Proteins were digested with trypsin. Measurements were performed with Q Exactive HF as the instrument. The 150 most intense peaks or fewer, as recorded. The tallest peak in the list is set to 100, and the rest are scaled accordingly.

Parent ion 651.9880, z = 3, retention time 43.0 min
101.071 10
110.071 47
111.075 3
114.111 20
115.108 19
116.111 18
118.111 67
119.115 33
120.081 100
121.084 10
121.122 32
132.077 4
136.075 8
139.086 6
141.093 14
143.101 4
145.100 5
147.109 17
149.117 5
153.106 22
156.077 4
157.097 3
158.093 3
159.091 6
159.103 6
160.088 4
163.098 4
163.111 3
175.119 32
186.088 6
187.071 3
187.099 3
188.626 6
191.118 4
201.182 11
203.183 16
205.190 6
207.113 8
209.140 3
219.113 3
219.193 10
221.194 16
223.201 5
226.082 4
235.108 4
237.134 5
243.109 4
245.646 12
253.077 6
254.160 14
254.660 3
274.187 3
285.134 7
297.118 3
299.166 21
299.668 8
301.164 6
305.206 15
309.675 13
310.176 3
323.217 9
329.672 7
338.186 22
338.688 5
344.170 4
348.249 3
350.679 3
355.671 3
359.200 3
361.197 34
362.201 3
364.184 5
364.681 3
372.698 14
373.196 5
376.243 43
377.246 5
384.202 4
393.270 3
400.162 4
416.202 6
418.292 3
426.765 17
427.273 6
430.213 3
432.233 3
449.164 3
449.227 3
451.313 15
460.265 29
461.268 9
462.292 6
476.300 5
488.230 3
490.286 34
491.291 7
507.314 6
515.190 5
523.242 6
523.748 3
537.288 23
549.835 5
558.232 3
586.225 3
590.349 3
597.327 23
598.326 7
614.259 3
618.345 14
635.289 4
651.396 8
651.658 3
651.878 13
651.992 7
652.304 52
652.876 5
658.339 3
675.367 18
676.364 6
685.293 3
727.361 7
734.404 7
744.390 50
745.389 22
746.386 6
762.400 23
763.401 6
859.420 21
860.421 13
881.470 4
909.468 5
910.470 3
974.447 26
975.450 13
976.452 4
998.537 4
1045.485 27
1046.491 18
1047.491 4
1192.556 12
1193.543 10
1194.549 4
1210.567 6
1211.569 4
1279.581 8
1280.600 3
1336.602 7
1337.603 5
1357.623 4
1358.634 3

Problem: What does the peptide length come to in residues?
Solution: Peptide length = 14 residues.

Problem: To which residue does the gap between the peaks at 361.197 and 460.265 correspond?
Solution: Peak-to-peak difference 99.068; matches valine (V), residue mass 99.068.

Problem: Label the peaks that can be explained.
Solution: y1+ +R (175.119); y2+ +W (361.197); y3+ +V (460.265); y4+ +H (597.327); y4++ (299.166); y5+ +F (744.390); y5++ (372.698); y6+ +D (859.420); y6++ (430.213); y7+ +D (974.447); y8+ +A (1045.485); y8++ (523.242); y9+ +F (1192.556); y10+ +S (1279.581); y11+ +G (1336.602); b1+ +(+304.21)-A (376.243); b2+ +N (490.286); b3+ +Q (618.345); b4+ +G (675.367); b5+ +S (762.400); b6+ +F (909.468); b9+ +ADD (1210.567); b10+ +F (1357.623); y1-NH3+ (158.093); y2-NH3+ (344.170); y5-NH3+ (727.361); y5-NH3++ (364.184); b4-NH3+ (658.339); b9-NH3+ (1193.543); a1+ (348.249); a2+ (462.292); a3+ (590.349); a5+ (734.404); a6+ (881.470); internal QG (186.088); internal AD (187.071); internal FA-CO (191.118); internal SF-CO (207.113); internal HV-CO (209.140); internal FA (219.113); internal SF (235.108); internal HV (237.134); internal NQ (243.109); internal FH (285.134); internal FHV (384.202); internal DFH (400.162); internal FADD (449.164); internal DDFH (515.190); immonium Q (101.071); immonium H (110.071); immonium W (159.091); tag reporter (114.111); tag reporter (115.108); tag reporter (116.111); tag reporter (118.111); tag reporter (119.115); tag reporter (121.122); immonium H iso1 (111.075); y4++ iso1 (299.668); y2+ iso1 (362.201); y5++ iso1 (373.196); b1+ iso1 (377.246); y3+ iso1 (461.268); b2+ iso1 (491.291); y8++ iso1 (523.748); y4+ iso1 (598.326); b4+ iso1 (676.364); y5+ iso1 (745.389); y5+ iso2 (746.386); b5+ iso1 (763.401); y6+ iso1 (860.421); b6+ iso1 (910.470); y7+ iso1 (975.450); y7+ iso2 (976.452); y8+ iso1 (1046.491); y8+ iso2 (1047.491); b9-NH3+ iso1 (1194.549); b9+ iso1 (1211.569); y11+ iso1 (1337.603); b10+ iso1 (1358.634)

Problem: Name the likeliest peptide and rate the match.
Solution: (+304.21)-ANQGSFADDFHVWR
Posterior probability: 0.99

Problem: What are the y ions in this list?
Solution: y1, y2, y3, y4, y5, y6, y7, y8, y9, y10 and y11.

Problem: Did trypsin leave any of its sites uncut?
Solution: No missed sites.